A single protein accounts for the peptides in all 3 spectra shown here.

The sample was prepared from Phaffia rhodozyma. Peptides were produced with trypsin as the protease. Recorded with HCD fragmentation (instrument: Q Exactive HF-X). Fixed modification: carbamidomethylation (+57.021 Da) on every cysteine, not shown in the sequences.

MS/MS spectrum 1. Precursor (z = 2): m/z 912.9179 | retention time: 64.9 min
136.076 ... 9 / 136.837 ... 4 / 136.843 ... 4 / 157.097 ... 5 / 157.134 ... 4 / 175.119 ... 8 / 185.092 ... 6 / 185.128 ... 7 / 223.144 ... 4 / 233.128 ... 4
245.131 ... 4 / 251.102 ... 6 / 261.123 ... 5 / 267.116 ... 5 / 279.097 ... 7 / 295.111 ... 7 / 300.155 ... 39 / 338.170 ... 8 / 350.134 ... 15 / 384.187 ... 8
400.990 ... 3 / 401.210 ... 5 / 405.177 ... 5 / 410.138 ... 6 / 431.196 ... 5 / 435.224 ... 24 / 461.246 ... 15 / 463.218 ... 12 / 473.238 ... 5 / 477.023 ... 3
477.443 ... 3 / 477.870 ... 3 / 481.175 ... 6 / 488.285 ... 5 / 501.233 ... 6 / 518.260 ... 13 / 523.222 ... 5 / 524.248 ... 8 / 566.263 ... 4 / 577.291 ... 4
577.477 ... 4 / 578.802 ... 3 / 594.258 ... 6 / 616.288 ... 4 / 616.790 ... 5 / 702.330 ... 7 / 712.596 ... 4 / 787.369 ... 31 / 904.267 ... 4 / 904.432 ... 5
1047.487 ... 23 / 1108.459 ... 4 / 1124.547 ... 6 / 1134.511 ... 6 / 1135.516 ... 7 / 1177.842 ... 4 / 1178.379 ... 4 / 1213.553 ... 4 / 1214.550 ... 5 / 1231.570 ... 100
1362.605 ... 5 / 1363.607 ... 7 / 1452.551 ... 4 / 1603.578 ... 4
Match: LADYMPSPYPNDQASR (0.99)
Peak assignments: [(175.119, "y1"), (461.246, "y4"), (787.369, "y7"), (1047.487, "y9"), (524.248, "y9 2+"), (1134.511, "y10"), (1231.570, "y11"), (616.288, "y11 2+"), (1362.605, "y12"), (185.128, "b2"), (300.155, "b3"), (463.218, "b4"), (594.258, "b5"), (1135.516, "b10"), (1213.553, "y11-H2O"), (1214.550, "y11-NH3"), (157.134, "a2"), (435.224, "a4"), (566.263, "a5"), (157.097, "internal-PS-CO"), (185.092, "internal-PS"), (233.128, "internal-PY-CO"), (251.102, "internal-DY-CO"), (261.123, "internal-PY"), (267.116, "internal-YM-CO"), (279.097, "internal-DY"), (295.111, "internal-YM"), (350.134, "internal-ADY"), (410.138, "internal-DYM"), (481.175, "internal-ADYM"), (136.076, "immonium Y"), (616.790, "y11 2+ M+1"), (1363.607, "y12 M+1")]

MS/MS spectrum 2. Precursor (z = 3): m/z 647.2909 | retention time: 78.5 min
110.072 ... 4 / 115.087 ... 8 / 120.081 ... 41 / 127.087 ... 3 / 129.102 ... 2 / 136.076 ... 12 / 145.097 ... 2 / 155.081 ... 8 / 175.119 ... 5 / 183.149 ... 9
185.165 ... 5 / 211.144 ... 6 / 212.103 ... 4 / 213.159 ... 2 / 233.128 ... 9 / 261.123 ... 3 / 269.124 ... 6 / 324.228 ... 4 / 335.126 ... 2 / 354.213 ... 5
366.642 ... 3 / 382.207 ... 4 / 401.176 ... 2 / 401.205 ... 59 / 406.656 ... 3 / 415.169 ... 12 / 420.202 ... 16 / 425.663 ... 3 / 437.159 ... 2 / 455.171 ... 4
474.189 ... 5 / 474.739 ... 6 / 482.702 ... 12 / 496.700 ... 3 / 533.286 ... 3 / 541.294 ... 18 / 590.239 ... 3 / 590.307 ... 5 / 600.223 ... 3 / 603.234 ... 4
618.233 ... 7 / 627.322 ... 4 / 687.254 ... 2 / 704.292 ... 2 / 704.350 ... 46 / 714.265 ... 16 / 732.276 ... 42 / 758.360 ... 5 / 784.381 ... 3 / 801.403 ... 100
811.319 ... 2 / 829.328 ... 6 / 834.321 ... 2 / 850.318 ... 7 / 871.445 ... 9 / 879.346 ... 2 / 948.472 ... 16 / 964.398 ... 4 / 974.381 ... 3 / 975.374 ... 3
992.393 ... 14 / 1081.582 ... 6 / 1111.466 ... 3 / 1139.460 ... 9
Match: EGMHYNPYFPGGGIGMGR (0.99)
Peak assignments: [(175.119, "y1"), (420.202, "y4"), (533.286, "y5"), (590.307, "y6"), (704.350, "y8"), (801.403, "y9"), (401.205, "y9 2+"), (948.472, "y10"), (474.739, "y10 2+"), (455.171, "b4"), (618.233, "b5"), (732.276, "b6"), (366.642, "b6 2+"), (829.328, "b7"), (415.169, "b7 2+"), (992.393, "b8"), (496.700, "b8 2+"), (1139.460, "b9"), (704.292, "b13 2+"), (784.381, "y9-NH3"), (437.159, "b4-H2O"), (600.223, "b5-H2O"), (714.265, "b6-H2O"), (811.319, "b7-H2O"), (406.656, "b7-NH3 2+"), (974.381, "b8-H2O"), (975.374, "b8-NH3"), (590.239, "a5"), (964.398, "a8"), (1111.466, "a9"), (127.087, "internal-PG-CO"), (155.081, "internal-PG"), (212.103, "internal-NP"), (233.128, "internal-PY-CO"), (261.123, "internal-PY"), (269.124, "internal-PGGG"), (382.207, "internal-PGGGI"), (110.072, "immonium H"), (120.081, "immonium F"), (136.076, "immonium Y")]

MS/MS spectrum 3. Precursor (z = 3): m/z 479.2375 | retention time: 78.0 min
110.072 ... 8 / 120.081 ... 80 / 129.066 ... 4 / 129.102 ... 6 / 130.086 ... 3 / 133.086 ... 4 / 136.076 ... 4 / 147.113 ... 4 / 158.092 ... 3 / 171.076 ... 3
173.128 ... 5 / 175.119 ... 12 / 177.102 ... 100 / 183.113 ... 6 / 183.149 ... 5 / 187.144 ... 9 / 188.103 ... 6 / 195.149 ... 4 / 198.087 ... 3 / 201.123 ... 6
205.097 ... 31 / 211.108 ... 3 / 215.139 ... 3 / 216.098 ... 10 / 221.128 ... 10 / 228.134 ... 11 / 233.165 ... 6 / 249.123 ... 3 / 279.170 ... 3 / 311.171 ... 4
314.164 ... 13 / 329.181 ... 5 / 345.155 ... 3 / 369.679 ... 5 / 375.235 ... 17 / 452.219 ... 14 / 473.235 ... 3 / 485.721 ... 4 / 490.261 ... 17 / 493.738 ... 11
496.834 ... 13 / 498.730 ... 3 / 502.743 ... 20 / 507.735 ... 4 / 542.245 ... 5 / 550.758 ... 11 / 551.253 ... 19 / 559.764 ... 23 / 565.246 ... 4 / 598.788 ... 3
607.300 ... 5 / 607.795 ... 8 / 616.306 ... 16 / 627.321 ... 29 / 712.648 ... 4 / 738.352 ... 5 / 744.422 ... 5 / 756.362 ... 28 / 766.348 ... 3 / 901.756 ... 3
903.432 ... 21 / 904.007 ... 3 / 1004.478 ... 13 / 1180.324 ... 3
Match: GFLNTFEHDSIR (0.99)
Peak assignments: [(175.119, "y1"), (375.235, "y3"), (490.261, "y4"), (627.321, "y5"), (314.164, "y5 2+"), (756.362, "y6"), (903.432, "y7"), (452.219, "y7 2+"), (1004.478, "y8"), (502.743, "y8 2+"), (559.764, "y9 2+"), (616.306, "y10 2+"), (205.097, "b2"), (158.092, "y1-NH3"), (738.352, "y6-H2O"), (369.679, "y6-H2O 2+"), (493.738, "y8-H2O 2+"), (550.758, "y9-H2O 2+"), (551.253, "y9-NH3 2+"), (607.300, "y10-H2O 2+"), (607.795, "y10-NH3 2+"), (177.102, "a2"), (473.235, "prec-H2O 3+"), (173.128, "internal-SI-CO"), (183.113, "internal-SI-H2O"), (188.103, "internal-NT-CO"), (198.087, "internal-NT-H2O"), (201.123, "internal-SI"), (216.098, "internal-NT"), (221.128, "internal-TF-CO"), (228.134, "internal-LN"), (249.123, "internal-TF"), (311.171, "internal-LNT-H2O"), (329.181, "internal-LNT"), (110.072, "immonium H"), (120.081, "immonium F")]

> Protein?
quinol--cytochrome-c reductase (A0A0F7SM11).

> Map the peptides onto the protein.
GFLNTFEHDSIR (90-101), LADYMPSPYPNDQASR (161-176), EGMHYNPYFPGGGIGMGR (219-236).

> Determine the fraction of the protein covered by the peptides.
Of 318 residues, they cover 46 (14%).